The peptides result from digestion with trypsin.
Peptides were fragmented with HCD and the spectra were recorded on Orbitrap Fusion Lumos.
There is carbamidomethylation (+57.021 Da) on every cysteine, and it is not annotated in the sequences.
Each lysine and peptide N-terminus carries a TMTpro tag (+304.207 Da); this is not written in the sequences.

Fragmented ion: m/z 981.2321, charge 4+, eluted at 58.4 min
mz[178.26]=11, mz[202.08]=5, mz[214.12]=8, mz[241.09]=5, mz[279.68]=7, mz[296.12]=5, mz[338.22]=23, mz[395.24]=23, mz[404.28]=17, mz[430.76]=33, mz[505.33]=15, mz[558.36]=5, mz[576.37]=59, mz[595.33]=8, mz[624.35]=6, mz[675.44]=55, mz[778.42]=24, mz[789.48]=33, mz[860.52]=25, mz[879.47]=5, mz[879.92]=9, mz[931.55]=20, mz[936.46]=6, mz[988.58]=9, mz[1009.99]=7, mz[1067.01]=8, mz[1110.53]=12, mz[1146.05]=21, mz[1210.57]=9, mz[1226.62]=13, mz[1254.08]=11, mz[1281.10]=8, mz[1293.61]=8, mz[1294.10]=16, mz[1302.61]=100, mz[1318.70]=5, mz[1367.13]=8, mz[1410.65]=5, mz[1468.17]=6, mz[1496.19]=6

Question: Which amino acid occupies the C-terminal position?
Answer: Arginine, R.

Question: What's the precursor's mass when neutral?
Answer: Applying (m/z − 1.00728) × 4 yields 3920.899 Da.

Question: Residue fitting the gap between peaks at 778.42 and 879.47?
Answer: A difference of 101.05 is observed; it matches threonine (T), residue mass 101.05.

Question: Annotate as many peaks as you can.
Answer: 1302.61: y24++, 576.37: b3, 675.44: b4, 789.48: b5, 860.52: b6, 778.42: y8, 1146.05: y21++, 931.55: b7, 404.28: b1, 1294.10: y24-NH3++, 505.33: b2, 1226.62: y12, 1110.53: y20++, 1254.08: y23++, 988.58: b8, 879.92: y16++, 1210.57: y22++, 1067.01: y19++, 1367.13: y25++, 214.12: internal VN, 1293.61: y24-H2O++, 1009.99: y18++, 936.46: y17++, 1496.19: y28++, 624.35: y6, 558.36: b3-H2O, 879.47: y9, 1318.70: b11, 202.08: internal NS, 1410.65: y26++

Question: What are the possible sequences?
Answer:
- VTAVNAAGNSEPSEASNFISCREPSYTPGPPSAPR, 99%